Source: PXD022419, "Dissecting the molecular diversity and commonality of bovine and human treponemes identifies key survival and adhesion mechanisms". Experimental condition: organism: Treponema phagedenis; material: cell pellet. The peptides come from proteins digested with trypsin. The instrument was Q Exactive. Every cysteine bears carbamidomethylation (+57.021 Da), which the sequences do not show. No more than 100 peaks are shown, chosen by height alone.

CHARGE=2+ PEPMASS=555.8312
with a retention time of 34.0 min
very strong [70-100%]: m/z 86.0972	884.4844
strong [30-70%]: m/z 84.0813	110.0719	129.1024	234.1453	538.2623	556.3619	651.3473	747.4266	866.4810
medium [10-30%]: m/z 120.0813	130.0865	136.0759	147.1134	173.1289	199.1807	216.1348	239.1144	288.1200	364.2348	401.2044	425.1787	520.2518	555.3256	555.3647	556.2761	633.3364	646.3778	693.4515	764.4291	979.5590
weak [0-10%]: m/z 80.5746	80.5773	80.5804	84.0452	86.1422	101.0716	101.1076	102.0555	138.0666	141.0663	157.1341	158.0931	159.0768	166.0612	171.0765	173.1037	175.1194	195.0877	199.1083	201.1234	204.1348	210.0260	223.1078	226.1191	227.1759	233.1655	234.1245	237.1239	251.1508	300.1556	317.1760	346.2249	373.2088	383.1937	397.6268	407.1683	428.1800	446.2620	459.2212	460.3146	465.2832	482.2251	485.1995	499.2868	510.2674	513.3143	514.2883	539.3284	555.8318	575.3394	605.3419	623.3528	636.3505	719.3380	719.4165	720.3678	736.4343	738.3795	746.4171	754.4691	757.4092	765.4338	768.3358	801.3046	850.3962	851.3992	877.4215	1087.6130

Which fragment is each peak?
ion	m/z
Imm-K-NH3	84.0813
Imm-L/I	86.0972
Imm-K	101.1076
Imm-H	110.0719
y1-H2O	129.1024
y1-NH3	130.0865
y1	147.1134
internal IS-CO	173.1289
a2	199.1807
internal IS	201.1234
y2-H2O	216.1348
b2	227.1759
y2	234.1453
internal HT	239.1144
internal LH	251.1508
internal TAD	288.1200
internal ADI	300.1556
b3-H2O	346.2249
b3	364.2348
internal TADI	401.2044
internal HTAD	425.1787
y4	460.3146
b4	465.2832
y9++	499.2868
p++	555.8318
y5	575.3394
a6	623.3528
b6-H2O	633.3364
y6	646.3778
b6	651.3473
a7	736.4343
b7-H2O	746.4171
y7	747.4266
b7	764.4291
b7 isotope	765.4338
y8-H2O	866.4810
y8	884.4844
y9-H2O	979.5590

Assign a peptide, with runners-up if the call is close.
LLHTADIISK, 99%

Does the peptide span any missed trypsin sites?
None were missed.